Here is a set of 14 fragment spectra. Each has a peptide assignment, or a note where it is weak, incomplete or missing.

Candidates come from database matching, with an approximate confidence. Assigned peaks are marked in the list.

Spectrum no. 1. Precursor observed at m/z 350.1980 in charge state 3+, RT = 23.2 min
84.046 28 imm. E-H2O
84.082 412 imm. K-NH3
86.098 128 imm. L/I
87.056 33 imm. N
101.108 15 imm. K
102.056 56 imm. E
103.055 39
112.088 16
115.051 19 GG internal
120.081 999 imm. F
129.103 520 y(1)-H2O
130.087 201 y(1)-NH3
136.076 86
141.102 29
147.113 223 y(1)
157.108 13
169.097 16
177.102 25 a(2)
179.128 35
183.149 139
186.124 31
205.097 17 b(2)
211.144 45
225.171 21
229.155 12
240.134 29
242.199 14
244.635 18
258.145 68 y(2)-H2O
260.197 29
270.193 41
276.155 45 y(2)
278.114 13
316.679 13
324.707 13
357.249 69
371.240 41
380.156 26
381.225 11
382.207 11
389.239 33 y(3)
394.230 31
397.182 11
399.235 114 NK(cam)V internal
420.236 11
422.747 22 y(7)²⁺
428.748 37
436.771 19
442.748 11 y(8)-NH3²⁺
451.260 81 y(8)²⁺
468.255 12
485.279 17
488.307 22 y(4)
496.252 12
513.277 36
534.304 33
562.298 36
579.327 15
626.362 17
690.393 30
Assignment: FGGNK(cam)VIEK
Probability: 65%
Next best: (cam)-FGGNKVIEK [10%]
Localization is not certain.

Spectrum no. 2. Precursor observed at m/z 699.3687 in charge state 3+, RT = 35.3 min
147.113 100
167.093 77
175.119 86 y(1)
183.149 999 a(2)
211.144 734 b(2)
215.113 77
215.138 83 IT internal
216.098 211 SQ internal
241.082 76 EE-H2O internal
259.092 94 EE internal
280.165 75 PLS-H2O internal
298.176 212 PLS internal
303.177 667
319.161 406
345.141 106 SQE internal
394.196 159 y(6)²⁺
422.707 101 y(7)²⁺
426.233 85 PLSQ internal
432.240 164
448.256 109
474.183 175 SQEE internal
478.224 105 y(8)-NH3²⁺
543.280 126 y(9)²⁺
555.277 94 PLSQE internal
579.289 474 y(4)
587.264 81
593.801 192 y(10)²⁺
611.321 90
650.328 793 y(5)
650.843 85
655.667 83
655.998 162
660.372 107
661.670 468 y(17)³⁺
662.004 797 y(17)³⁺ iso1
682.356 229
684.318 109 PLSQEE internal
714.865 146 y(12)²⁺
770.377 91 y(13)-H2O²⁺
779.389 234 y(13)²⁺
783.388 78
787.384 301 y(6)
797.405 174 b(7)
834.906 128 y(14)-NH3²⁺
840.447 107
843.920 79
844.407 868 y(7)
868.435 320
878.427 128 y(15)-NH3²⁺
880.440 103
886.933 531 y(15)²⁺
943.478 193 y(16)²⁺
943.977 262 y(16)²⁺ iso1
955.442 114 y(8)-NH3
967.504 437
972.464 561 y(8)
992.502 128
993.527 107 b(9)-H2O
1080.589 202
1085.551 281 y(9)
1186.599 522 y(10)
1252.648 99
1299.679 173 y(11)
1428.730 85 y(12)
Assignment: IPLSQEEITLQGHAFE(cam)AR
Probability: 40%
Next best: none

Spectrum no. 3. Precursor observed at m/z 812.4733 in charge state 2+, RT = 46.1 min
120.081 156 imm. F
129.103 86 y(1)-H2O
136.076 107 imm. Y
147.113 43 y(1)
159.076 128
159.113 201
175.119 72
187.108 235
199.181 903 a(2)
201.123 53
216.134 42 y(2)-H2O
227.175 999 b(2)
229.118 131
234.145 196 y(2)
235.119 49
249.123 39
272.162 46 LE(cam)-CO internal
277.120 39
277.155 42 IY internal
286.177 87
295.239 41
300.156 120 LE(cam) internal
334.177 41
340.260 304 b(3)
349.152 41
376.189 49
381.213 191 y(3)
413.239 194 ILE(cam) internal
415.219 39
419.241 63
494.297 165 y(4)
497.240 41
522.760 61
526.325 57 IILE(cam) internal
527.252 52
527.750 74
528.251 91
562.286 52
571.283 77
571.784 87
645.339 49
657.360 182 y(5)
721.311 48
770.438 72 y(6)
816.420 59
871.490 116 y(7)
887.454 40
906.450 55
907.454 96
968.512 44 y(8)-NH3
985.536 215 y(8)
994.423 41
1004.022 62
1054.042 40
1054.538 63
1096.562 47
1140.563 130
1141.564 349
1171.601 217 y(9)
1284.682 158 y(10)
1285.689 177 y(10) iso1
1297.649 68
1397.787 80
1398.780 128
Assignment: LIILE(cam)NTIYLFSK
Probability: 90%
Next best: none
Monoisotopic mass: 1622.9283 Da

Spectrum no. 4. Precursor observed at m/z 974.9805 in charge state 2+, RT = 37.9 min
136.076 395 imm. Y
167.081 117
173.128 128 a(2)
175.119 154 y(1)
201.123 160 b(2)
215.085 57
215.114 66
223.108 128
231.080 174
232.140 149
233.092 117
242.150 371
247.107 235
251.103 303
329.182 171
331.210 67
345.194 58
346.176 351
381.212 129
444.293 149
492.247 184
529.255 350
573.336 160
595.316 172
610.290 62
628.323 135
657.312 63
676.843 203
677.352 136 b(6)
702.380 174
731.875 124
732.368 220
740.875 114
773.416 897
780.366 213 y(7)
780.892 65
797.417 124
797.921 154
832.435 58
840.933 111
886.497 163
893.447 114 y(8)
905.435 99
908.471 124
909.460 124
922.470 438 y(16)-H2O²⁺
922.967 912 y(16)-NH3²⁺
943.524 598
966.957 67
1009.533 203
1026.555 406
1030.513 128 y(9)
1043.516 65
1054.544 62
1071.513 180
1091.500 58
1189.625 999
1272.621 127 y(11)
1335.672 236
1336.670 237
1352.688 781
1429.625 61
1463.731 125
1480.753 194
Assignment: SLEAYLNQHLSGFGAE(cam)R
Probability: 35%
Next best: none

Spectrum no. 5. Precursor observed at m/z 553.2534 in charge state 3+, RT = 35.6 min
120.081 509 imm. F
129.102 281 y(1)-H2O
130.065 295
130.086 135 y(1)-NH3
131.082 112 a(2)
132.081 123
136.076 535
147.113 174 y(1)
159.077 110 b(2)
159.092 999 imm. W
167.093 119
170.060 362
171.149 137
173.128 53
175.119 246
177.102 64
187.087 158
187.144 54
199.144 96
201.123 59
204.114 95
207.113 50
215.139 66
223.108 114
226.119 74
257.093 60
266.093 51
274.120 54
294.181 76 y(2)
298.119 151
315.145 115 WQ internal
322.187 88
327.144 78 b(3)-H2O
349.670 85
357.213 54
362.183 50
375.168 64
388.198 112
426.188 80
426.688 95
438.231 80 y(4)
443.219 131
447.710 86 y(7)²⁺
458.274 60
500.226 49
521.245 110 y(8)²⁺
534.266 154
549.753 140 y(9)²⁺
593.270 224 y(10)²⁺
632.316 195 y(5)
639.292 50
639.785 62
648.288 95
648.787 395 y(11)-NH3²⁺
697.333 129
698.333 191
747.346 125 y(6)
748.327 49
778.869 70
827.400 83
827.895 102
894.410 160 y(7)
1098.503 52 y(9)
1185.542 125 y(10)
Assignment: GTWQSGFFDH(cam)GSFK
Probability: 75%
Next best: none

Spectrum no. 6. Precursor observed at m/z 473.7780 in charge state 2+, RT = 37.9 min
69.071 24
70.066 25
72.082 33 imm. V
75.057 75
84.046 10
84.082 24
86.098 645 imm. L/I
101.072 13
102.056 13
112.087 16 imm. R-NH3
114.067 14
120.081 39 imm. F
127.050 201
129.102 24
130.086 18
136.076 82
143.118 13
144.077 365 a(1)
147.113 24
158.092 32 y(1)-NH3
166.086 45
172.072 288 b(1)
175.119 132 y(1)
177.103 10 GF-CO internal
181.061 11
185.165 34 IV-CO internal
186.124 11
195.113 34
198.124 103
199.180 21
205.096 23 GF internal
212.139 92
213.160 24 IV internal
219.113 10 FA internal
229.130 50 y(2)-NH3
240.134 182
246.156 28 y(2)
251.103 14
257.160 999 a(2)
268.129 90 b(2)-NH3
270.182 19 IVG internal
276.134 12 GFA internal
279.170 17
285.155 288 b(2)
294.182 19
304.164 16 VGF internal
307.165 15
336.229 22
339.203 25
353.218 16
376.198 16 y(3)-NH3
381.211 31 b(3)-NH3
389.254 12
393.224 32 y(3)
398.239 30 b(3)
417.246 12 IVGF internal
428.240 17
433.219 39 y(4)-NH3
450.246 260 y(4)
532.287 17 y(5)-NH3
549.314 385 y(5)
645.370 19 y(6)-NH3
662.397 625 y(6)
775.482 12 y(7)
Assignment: (cam)-NIIVGFAR
Probability: 85%
Next best: none
Monoisotopic mass: 945.5396 Da

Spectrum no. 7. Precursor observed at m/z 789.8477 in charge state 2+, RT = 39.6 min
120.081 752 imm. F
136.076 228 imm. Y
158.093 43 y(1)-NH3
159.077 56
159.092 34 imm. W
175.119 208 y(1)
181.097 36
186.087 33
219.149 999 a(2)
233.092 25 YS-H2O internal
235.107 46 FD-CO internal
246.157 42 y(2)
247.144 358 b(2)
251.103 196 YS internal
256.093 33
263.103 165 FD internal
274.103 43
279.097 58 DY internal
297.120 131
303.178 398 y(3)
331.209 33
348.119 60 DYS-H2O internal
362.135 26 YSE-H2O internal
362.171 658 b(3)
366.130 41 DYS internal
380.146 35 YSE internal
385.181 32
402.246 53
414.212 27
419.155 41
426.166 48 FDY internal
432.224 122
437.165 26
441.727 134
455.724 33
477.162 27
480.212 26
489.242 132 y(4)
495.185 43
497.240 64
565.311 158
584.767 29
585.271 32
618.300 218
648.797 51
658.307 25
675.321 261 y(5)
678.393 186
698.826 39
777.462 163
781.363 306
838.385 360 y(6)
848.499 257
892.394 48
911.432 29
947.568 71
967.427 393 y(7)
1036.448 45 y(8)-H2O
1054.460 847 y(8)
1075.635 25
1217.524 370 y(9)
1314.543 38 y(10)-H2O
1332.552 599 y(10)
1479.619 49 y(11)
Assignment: VFDYSEYWE(cam)GAR
Probability: 45%
Next best: VFDYSE(cam)YWEGAR [25%]
Localization is not certain.

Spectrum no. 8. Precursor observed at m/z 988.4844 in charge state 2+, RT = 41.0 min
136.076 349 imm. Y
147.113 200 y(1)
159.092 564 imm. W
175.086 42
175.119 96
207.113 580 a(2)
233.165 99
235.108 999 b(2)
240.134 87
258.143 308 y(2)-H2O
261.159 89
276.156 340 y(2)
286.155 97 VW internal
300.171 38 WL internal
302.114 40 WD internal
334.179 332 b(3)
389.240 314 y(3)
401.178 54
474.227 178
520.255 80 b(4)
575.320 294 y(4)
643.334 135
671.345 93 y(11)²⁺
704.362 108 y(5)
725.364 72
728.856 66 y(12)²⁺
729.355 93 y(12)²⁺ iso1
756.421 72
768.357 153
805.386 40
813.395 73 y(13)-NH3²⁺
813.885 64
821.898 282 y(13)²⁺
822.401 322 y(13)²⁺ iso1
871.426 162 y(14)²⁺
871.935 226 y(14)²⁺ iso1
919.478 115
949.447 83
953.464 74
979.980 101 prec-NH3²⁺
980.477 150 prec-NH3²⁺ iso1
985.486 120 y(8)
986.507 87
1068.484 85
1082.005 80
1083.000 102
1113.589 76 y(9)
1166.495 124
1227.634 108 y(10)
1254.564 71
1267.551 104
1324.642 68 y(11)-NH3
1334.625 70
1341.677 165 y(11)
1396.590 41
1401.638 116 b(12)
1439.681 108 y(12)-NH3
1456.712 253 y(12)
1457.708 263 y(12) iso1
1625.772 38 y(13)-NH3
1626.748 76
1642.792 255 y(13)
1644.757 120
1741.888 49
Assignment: AYVWDNNKD(-h2o)LAEWLEK
Probability: 85%
Next best: none
Monoisotopic mass: 1974.9476 Da

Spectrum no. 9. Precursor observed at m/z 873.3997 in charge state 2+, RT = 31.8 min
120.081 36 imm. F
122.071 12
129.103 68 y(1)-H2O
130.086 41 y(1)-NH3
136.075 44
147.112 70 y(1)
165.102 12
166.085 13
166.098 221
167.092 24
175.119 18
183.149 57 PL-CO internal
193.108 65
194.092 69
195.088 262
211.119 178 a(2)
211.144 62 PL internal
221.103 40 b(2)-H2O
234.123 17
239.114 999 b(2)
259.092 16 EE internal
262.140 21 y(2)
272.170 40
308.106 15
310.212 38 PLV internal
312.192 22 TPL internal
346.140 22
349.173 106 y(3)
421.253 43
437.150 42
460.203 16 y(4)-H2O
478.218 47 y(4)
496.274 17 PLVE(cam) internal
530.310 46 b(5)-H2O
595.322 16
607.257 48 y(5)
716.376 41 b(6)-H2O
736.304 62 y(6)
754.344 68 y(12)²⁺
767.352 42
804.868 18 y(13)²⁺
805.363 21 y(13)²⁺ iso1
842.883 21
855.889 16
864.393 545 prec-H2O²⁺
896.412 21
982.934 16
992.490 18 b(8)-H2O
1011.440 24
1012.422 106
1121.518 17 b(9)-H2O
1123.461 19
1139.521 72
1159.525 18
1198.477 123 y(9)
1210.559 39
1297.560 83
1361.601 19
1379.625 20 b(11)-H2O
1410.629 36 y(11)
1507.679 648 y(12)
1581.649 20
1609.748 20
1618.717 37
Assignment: HTPLVE(cam)FEEEESDK
Probability: 75%
Next best: none

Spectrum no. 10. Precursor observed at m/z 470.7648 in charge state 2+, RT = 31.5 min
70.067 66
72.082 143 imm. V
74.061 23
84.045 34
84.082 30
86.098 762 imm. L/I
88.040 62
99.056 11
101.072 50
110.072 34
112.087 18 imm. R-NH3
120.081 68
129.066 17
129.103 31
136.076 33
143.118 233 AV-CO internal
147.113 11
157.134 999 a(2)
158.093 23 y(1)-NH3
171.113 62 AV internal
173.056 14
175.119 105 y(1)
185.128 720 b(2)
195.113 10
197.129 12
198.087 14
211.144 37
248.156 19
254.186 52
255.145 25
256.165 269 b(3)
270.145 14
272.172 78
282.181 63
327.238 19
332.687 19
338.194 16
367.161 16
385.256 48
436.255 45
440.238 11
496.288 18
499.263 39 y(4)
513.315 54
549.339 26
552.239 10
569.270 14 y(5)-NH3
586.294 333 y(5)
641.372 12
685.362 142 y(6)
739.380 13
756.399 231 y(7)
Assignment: ALAVSD(-h2o)LNR
Probability: 85%
Next best: none
Monoisotopic mass: 939.5138 Da

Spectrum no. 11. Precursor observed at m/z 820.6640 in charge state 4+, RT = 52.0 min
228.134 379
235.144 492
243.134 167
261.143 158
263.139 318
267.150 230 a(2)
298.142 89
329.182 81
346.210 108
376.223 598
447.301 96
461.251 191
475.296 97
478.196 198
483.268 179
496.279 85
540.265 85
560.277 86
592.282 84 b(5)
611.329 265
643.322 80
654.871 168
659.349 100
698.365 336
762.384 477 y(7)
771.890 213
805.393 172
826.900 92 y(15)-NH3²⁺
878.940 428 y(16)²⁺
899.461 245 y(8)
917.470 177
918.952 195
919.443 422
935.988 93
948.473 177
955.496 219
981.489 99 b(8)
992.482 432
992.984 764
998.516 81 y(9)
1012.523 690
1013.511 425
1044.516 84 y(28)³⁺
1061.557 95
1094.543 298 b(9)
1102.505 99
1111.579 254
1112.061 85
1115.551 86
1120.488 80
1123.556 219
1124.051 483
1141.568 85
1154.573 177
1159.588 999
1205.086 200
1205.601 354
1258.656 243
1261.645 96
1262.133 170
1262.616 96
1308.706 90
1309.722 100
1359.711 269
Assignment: FFPEAIEFIDEALSQNC(cam)GVLVHC(cam)LAGVSR at M+1
Probability: 70%
Next best: none

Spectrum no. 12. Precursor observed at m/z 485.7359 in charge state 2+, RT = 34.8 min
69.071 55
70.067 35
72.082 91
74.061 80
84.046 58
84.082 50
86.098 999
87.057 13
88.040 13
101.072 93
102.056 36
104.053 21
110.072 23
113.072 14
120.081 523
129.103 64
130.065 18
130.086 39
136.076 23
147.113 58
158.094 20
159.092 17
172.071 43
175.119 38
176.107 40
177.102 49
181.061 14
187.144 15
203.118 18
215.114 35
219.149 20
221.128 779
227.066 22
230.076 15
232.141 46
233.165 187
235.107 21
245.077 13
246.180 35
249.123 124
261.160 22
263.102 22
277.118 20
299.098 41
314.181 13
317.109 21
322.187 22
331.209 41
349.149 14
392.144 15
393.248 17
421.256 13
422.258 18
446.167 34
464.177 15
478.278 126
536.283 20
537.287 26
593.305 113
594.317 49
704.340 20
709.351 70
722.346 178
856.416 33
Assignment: unassigned

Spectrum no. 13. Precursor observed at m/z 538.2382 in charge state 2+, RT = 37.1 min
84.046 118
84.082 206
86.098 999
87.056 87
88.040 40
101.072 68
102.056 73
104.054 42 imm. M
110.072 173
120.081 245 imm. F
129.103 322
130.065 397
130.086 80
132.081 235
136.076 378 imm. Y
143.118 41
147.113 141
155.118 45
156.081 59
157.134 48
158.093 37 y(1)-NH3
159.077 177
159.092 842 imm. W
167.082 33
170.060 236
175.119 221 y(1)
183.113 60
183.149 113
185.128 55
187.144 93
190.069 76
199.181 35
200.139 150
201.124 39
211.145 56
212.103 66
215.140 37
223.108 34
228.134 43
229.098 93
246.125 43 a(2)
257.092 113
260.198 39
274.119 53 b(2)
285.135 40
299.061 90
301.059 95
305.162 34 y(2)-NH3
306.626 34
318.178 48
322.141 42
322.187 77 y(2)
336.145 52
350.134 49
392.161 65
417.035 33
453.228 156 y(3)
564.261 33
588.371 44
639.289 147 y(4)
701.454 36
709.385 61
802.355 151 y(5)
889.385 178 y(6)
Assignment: WSYE(cam)MFR
Probability: 75%
Next best: none

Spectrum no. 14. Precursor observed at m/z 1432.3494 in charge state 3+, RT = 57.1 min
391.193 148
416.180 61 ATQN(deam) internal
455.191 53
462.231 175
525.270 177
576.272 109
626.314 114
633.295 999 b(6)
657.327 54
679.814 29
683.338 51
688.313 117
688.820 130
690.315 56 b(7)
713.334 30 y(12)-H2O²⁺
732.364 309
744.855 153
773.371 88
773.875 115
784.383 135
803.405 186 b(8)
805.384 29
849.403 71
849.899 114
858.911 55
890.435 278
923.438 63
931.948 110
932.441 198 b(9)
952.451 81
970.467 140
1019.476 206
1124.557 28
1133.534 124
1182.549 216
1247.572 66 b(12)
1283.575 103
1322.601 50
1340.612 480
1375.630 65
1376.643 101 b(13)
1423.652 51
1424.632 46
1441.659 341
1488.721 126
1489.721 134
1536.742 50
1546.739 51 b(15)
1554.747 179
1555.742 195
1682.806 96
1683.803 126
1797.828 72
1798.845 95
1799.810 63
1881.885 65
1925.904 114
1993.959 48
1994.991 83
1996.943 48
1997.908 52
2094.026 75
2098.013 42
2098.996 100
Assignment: LMAESTGLELSDEVAALLAEDVC(cam)YRLREATQN(deam)SSQFM(ox)K at M+2
Probability: 30%
Next best: LMAESTGLELSDEVAALLAEDVC(cam)YRLREATQNSSQFM(ox)K at M+3 [10%]; LMAESTGLELSDEVAALLAEDVC(cam)YRLREATQ(deam)NSSQFM(ox)K at M+2 [10%]; LMAESTGLELSDEVAALLAEDVC(cam)YRLREATQNSSQ(deam)FM(ox)K at M+2 [10%]
The 1 Da shift has two readings: isotope or deamidation.

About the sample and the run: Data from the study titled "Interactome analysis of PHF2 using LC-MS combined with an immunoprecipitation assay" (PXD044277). Sample source (organism): Homo sapiens. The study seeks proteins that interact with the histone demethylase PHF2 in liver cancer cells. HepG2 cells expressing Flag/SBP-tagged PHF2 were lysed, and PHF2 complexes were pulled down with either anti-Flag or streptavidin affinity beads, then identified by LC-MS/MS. Sample conditions: strain: HepG2; material: cells; genotype: overexpression of Flag/SBP-tagged PHF2; extract: streptavidin affinity pull-down; treatment: bait: Flag/SBP-PHF2. Digestion was done with trypsin. For these measurements the instrument was Q Exactive and fragmentation was done by HCD.